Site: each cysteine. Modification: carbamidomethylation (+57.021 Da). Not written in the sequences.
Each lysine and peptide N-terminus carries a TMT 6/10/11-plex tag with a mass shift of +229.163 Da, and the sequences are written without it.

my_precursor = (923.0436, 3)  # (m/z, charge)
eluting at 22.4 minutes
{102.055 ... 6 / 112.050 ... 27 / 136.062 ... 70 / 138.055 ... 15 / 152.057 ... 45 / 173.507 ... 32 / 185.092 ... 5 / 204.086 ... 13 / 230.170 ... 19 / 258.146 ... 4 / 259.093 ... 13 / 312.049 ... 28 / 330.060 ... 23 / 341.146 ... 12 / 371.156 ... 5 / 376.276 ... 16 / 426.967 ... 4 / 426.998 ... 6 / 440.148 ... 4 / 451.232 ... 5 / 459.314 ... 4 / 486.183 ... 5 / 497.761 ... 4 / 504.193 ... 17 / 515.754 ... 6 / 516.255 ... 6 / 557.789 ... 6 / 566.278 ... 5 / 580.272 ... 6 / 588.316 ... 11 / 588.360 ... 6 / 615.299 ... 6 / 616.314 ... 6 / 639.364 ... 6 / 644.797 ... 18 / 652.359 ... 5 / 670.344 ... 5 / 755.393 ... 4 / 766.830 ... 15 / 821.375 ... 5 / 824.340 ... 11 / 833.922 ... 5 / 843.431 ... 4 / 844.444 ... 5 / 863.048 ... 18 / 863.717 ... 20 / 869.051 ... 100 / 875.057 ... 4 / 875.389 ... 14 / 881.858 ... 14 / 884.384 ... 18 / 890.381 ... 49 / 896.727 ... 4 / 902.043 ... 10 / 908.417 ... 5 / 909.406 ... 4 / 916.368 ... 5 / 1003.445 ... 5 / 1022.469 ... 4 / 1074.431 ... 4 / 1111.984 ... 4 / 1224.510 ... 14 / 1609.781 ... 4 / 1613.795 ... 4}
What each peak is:
- 102.055: imm E
- 230.170: cleaved tag
- 376.276: y1
- 451.232: b6 2+
- 459.314: y2-CH4SO
- 515.754: b7 2+
- 516.255: b7 2+ iso1
- 580.272: b8 2+
- 644.797: b9 2+
- 652.359: y3
- 755.393: b5-NH3
- 766.830: b11 2+
- 824.340: b12 2+
- 881.858: b13 2+
- 890.381: parent-H3PO4 3+
- 916.368: b14-H3PO4 2+
- 1022.469: y7-H3PO4
Peptide call: RGAEEEEEEEDDDS[Phospho]GEEM[Oxidation]K
ID confidence: secure
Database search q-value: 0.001 | Protein: Dematin (DMTN, Q08495) | Location: 213-231 | Residues the ladder does not order: R1-E6, E10-D11, S14-E16, E17-M18

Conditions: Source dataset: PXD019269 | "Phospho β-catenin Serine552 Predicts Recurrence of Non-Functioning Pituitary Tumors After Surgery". This sample is of Homo sapiens origin. The peptides come from proteins digested with trypsin. For these measurements the instrument was LTQ Orbitrap and fragmentation was done by HCD.